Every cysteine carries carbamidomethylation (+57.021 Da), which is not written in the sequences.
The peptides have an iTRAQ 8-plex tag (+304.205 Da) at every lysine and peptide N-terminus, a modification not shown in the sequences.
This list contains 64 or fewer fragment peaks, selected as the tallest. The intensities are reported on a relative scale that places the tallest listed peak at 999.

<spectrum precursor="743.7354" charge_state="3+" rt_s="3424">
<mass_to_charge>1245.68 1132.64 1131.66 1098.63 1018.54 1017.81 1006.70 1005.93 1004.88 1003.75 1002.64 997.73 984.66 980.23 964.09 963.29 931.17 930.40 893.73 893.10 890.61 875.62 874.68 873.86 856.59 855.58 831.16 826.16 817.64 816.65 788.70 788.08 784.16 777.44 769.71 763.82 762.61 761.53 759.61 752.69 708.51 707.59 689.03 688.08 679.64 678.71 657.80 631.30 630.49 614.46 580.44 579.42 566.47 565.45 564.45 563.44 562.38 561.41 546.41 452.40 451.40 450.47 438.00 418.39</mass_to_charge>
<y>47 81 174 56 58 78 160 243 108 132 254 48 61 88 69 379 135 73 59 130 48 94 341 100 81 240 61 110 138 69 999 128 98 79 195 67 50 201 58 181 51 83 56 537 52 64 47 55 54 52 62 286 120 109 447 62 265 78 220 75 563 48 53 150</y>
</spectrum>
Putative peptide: LQSQLQENEEFQK - confident, 99%
Calculated monoisotopic mass: 2228.1898 Da
Precursor mass error: -2.4 ppm
Explained intensity: 47%
Cleavages seen: 11 of 12
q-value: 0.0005
Measured neutral mass: 2228.184 Da
Residues the ladder does not order: S3-Q4
Assignments: {"451.40": "y1", "688.08": "b9++", "874.68": "b5", "579.42": "y2", "562.38": "y2-NH3", "1002.64": "b6", "855.58": "y4", "546.41": "b2", "761.53": "b4", "752.69": "b10++", "1131.66": "b7", "418.39": "b1", "1003.75": "b6 13C", "566.47": "b7++", "826.16": "b11++", "875.62": "b5 13C", "1132.64": "b7 13C", "561.41": "y2-H2O", "452.40": "y1 13C", "580.44": "y2 13C", "563.44": "y2-NH3 13C", "1098.63": "y6", "762.61": "b4 13C", "1245.68": "b8"}

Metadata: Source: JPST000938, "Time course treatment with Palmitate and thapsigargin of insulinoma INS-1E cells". Derived from Rattus rattus. The sample: material: INS-1E insulinoma cells; strain: INS-1E. Protein cleavage by trypsin. Instrument and fragmentation method: LTQ Orbitrap Velos, CID. Fragment m/z values are accurate only to about 0.5.